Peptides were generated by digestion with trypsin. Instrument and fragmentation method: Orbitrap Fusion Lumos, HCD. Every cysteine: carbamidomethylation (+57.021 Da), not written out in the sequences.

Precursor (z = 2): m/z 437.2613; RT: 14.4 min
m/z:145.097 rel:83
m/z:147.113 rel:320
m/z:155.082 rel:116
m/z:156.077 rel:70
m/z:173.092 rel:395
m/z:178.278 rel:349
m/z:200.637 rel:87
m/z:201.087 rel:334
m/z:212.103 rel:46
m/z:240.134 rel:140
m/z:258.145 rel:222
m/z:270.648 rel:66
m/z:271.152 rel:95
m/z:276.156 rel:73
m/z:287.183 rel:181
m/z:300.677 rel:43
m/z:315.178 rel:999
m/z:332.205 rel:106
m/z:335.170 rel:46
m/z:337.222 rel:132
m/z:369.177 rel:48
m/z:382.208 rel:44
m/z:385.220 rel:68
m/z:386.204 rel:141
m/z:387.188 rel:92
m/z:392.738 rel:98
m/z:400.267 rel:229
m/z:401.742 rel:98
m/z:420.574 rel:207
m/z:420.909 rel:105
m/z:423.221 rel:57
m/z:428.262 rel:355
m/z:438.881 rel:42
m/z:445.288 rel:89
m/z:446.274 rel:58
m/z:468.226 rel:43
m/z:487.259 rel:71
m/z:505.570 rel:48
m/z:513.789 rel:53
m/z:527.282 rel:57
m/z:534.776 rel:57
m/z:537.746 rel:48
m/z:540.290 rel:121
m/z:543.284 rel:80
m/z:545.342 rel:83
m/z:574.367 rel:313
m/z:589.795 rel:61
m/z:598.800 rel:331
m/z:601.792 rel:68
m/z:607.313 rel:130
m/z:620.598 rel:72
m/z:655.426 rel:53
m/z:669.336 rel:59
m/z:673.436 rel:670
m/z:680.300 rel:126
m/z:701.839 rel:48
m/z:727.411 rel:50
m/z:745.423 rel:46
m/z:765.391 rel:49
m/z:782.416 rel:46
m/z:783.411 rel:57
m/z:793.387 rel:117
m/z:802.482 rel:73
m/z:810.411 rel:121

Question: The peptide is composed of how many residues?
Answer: Residues: 8.

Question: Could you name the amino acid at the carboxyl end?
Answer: Lysine, written K.

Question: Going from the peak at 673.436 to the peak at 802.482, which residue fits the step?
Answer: The residue mass of glutamate (E) is 129.043, which matches the gap of 129.046.

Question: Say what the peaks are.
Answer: 147.11 = y1; 574.37 = y5; 673.44 = y6; 337.22 = y6^2; 802.48 = y7; 401.74 = y7^2; 201.09 = b2; 727.41 = b7; 655.43 = y6-H2O; 392.74 = y7-H2O^2; 173.09 = a2; 428.26 = internal ARLS

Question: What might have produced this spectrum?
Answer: AEVARLSK
Reliability: 85%
Not ruled out: none of these, probability 15%